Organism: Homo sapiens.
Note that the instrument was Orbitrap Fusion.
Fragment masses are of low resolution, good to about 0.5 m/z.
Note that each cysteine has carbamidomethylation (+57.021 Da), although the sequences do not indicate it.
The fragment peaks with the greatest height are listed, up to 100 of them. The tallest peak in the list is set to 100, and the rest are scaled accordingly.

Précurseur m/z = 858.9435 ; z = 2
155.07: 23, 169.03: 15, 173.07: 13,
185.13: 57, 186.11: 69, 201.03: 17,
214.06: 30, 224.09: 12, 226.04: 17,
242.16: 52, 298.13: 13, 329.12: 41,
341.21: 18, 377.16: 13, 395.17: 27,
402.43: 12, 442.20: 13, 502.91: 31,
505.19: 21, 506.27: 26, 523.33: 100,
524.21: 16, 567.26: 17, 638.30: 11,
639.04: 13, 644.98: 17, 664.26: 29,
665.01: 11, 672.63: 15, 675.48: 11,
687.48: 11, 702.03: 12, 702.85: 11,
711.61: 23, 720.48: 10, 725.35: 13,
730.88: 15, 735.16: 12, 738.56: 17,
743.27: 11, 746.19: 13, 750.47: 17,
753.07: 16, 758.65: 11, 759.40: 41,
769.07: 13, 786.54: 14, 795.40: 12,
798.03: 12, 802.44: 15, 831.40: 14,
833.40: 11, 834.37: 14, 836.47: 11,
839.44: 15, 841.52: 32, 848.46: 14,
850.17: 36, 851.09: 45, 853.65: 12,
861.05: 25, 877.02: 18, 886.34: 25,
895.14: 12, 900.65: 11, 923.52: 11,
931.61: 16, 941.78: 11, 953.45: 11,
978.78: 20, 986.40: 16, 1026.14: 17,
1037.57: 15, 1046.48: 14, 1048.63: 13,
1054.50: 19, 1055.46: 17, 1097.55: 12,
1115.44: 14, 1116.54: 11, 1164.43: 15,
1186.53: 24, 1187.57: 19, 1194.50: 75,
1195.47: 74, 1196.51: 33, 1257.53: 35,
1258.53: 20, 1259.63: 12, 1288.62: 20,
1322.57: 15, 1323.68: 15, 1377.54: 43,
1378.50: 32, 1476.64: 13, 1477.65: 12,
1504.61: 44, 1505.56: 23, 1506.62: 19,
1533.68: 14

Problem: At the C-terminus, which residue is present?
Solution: Arginine (R)

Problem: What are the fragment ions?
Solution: 185.13 y1+ +R[+10.0083], 298.13 y2+ +L, 395.17 y3+ +P, 523.33 y4+ +Q, 638.30 y5+ +D, 502.91 y8++ +AER[+10.0083], 759.40 y13++, 201.03 b2+ +AE, 329.12 b3+ +Q, 442.20 b4+ +L, 1194.50 b11+, 1322.57 b12+ +Q, 506.27 y4-NH3+, 567.26 b6-NH3+, 173.07 a2+, 850.17 parent-H2O++, 524.21 y4+ M+1, 1323.68 b12+ M+1

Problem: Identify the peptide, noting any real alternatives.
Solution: AEQLAAEAER[+10.0083]DQPLR[+10.0083] (very high)

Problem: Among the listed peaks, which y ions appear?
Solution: y1, y2, y3, y4, y5, y8 and y13.

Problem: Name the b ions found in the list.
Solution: b2, b3, b4, b11 and b12.